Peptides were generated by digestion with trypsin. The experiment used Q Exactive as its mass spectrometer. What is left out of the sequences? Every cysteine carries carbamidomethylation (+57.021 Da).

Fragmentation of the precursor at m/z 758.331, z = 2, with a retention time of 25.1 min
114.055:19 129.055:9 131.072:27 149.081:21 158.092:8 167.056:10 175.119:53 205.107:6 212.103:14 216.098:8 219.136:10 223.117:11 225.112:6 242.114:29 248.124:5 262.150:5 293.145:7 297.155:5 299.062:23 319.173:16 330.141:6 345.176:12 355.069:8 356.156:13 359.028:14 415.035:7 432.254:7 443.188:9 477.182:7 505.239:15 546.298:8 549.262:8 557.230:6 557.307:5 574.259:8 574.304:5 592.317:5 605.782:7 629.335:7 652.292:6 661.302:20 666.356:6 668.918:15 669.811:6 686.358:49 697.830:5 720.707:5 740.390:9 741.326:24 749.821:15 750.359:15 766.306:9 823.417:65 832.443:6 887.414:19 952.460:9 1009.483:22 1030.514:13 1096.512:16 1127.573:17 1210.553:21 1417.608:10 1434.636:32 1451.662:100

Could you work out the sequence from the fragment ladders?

The neutral mass calculated from the precursor m/z 758.331 and charge 2+ is 1514.647 Da.

y series, C-terminal end first, starting from the mass of water plus a proton (19.018):
y1 175.119: +156.101 = R
y2 262.150: +87.031 = S
y3 319.173: +57.023 = G
y4 432.254: +113.081 = L/I
y5 546.298: +114.044 = N
y7 750.359: +204.061 = a gap that may be G + M(+15.99) (this step gives no order)
y8 887.414: +137.055 = H
What is left from the last y ion to MH+: 628.24 = a stretch of undetermined residues

Start at 1.007 (a proton) and follow the b series from the N-terminus:
b1 114.055: +113.048 = A with the terminal +42.01
b2 242.114: +128.059 = Q
b3 356.156: +114.042 = N
b4 443.188: +87.032 = S
b? 766.306: +323.118 = a stretch of undetermined residues

Between the cleavages of b 443.188 and y 887.414, by the precursor mass: 186.06 = a gap that may be W, or A + D, or E + G (this step gives no order)

That gives (ac)-AQNS[186.06]H[204.061]NLGSR; these steps do not settle the rest. Any L could be I.

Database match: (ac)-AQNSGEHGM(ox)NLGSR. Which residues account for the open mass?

GE accounts for the 186.06 gap (calc. 186.064).
GM(ox) accounts for the 204.061 gap (calc. 204.057).
Peptide mass: 1514.653 Da (calculated).

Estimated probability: 99%
What each peak is:
  175.119 y(1)
  262.150 y(2)
  319.173 y(3)
  432.254 y(4)
  546.298 y(5)
  750.359 y(7)
  887.414 y(8)
  114.055 b(1)
  242.114 b(2)
  356.156 b(3)
  443.188 b(4)
  766.306 b(7)
  158.092 y(1)-NH3
  629.335 y(6)-CH4SO
  686.358 y(7)-CH4SO
  823.417 y(8)-CH4SO
  952.460 y(9)-CH4SO
  1009.483 y(10)-CH4SO
  1096.512 y(11)-CH4SO
  1210.553 y(12)-CH4SO
  477.182 b(9)-NH3++
  749.821 p-NH3++
  330.141 int. QNS